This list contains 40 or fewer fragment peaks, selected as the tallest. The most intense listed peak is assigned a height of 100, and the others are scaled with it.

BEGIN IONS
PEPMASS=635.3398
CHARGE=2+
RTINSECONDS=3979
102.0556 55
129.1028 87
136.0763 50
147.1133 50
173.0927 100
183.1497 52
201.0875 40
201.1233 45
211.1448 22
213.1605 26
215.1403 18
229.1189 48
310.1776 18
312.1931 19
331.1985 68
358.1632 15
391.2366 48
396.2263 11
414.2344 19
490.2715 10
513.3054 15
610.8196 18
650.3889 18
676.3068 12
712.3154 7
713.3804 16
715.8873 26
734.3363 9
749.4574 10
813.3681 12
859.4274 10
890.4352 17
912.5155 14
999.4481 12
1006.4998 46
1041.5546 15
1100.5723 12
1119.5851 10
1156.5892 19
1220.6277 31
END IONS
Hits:
1) LDEYVNLIYK (prob. 0.99)
Modifications: none; Chemical formula: C60H92N12O18; Calculated monoisotopic mass: 1268.6653 Da; Mass error: -0.2 ppm; Intensity explained: 40%; Bonds covered: 8 of 9; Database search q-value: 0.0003; Protein match: 7-helix-1 protein (PF3D7_0525400, Q8I3L1)
Marked peaks:
147.1133  y1
310.1776  y2
650.3889  y5
749.4574  y6
912.5155  y7
1041.5546  y8
1156.5892  y9
229.1189  b2
358.1632  b3
734.3363  b6
129.1028  y1-H2O
201.1233  a2
102.0556  E immonium
136.0763  Y immonium

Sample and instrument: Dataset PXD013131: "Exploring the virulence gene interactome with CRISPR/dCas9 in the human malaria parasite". This sample is of Plasmodium falciparum 3D7 origin. Formaldehyde cross-linked ring-stage parasites, nuclear chromatin sonicated, anti-HA immunoprecipitation of dCas9-3HA, on-bead trypsin/LysC digestion, C18 StageTip desalting; nanoLC-MS/MS data-dependent label-free on Q Exactive HF-X. Conditions of this sample: strain: 3D7. The proteins underwent trypsin digestion. Spectra were recorded on Q Exactive HF-X using HCD fragmentation.